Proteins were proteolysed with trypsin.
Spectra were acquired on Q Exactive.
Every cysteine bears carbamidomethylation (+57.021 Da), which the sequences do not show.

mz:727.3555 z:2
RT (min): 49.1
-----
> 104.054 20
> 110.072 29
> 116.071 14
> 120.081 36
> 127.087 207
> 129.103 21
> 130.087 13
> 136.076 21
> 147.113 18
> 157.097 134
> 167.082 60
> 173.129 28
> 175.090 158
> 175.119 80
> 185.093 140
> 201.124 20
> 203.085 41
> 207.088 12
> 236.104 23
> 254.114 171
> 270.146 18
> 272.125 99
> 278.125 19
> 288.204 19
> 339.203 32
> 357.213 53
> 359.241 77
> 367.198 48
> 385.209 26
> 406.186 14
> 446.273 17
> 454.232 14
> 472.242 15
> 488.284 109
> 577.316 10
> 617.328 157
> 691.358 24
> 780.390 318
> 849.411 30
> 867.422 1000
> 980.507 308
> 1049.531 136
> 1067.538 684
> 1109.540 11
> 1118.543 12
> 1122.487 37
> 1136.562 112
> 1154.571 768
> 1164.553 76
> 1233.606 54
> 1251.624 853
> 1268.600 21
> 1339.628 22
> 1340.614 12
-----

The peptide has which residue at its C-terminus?
Arginine [R].

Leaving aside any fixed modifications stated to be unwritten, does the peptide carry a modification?
None to report.

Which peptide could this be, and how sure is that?
  AMPSSLSYEEALR (0.99)

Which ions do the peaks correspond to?
175.119 → y1
288.204 → y2
359.241 → y3
488.284 → y4
617.328 → y5
780.390 → y6
867.422 → y7
980.507 → y8
1067.538 → y9
1154.571 → y10
1251.624 → y11
203.085 → b2
849.411 → y7-H2O
1049.531 → y9-H2O
1136.562 → y10-H2O
1233.606 → y11-H2O
175.090 → a2
157.097 → int. PS-CO
167.082 → int. PS-H2O
173.129 → int. SL-CO
185.093 → int. PS
201.124 → int. SL
254.114 → int. PSS-H2O
272.125 → int. PSS
385.209 → int. PSSL
472.242 → int. PSSLS
104.054 → M immonium
136.076 → Y immonium

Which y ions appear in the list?
y1, y2, y3, y4, y5, y6, y7, y8, y9, y10 and y11.

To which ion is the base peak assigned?
m/z 867.422 is due to y7, that is, the last 7 residues (SYEEALR), charge 1+.

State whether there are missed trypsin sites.
Missed cleavages: none.